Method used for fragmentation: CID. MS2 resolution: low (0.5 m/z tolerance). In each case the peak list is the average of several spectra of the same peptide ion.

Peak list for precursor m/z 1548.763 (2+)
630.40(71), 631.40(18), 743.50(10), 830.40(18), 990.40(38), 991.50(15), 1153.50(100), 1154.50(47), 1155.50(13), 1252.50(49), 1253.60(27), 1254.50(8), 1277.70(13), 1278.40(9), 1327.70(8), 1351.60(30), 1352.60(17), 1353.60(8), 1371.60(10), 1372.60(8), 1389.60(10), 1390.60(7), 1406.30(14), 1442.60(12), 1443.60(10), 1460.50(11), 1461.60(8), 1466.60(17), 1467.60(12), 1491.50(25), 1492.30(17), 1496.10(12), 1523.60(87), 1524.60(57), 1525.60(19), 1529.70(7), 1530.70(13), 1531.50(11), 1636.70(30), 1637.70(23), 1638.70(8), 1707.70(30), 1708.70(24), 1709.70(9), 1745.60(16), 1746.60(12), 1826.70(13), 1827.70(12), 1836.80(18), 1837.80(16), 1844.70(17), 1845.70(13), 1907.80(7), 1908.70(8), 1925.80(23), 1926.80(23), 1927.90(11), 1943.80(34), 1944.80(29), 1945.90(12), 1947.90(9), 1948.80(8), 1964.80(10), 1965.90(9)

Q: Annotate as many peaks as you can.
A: y6 630.40 | y6 isotope 631.40 | y8 830.40 | y9 990.40 | y9 isotope 991.50 | y10 1153.50 | y10 isotope 1154.50 | y11 1252.50 | y11 isotope 1253.60 | y24++ 1277.70 | y12 1351.60 | y12 isotope 1352.60 | b14-H2O 1371.60 | b14 1389.60 | b14 isotope 1390.60 | y27++ 1406.30 | b15-H2O 1442.60 | b15 1460.50 | b15 isotope 1461.60 | y13 1466.60 | y13 isotope 1467.60 | y14 1523.60 | y14 isotope 1524.60 | y15 1636.70 | y15 isotope 1637.70 | y16 1707.70 | y16 isotope 1708.70 | b18 1745.60 | b18 isotope 1746.60 | b19-H2O 1826.70 | b19-H2O isotope 1827.70 | y17 1836.80 | y17 isotope 1837.80 | b19 1844.70 | b19 isotope 1845.70 | b20-H2O 1925.80 | b20 1943.80 | b20 isotope 1944.80 | y18 1964.80 | y18 isotope 1965.90

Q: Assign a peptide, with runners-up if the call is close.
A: DGIGTVGISNFAQEALGDVVYC[Carbamidomethyl]SLPEVGTK 99%

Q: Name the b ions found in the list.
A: b14, b15, b18, b19 and b20.

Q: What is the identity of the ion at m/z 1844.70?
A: It is b19 at m/z 1844.70: the first 19 residues (DGIGTVGISNFAQEALGDV), charge 1+.

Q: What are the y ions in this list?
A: y6, y8, y9, y10, y11, y12, y13, y14, y15, y16, y17, y18, y24 and y27.